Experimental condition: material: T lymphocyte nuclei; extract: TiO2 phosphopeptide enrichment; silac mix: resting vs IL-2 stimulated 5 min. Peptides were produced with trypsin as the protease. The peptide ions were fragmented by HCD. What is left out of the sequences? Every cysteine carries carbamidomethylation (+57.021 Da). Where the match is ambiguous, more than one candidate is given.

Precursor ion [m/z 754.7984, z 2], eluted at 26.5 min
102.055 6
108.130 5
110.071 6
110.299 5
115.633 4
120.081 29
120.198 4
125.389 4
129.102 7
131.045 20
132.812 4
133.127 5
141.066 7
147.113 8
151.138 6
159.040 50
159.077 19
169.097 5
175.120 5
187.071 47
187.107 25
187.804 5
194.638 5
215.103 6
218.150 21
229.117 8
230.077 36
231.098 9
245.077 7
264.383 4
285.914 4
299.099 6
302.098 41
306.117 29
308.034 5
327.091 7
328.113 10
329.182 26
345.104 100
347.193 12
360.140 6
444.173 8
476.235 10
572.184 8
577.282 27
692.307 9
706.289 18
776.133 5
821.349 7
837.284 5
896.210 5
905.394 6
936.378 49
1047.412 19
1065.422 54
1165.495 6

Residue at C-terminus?
K, that is, lysine.

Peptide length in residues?
Length: 13 residues.

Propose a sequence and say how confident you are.
(+43.01)-DADVEDEDTEEAK (confidence 0.99)

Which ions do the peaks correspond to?
147.113 y1; 218.150 y2; 347.193 y3; 476.235 y4; 577.282 y5; 692.307 y6; 821.349 y7; 936.378 y8; 1065.422 y9; 159.040 b1; 230.077 b2; 345.104 b3; 444.173 b4; 129.102 y1-H2O; 329.182 y3-H2O; 1047.412 y9-H2O; 327.091 b3-H2O; 131.045 a1; 159.077 internal AD-CO; 187.071 internal AD; 187.107 internal DV-CO; 215.103 internal DV; 229.117 internal VE; 231.098 internal TE; 245.077 internal ED; 360.140 internal TEE; 102.055 imm. E

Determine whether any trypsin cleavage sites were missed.
There are none.

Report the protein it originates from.
RNA helicase aquarius (AQR, O60306), residues 763 to 775.

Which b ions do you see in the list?
b1, b2, b3 and b4.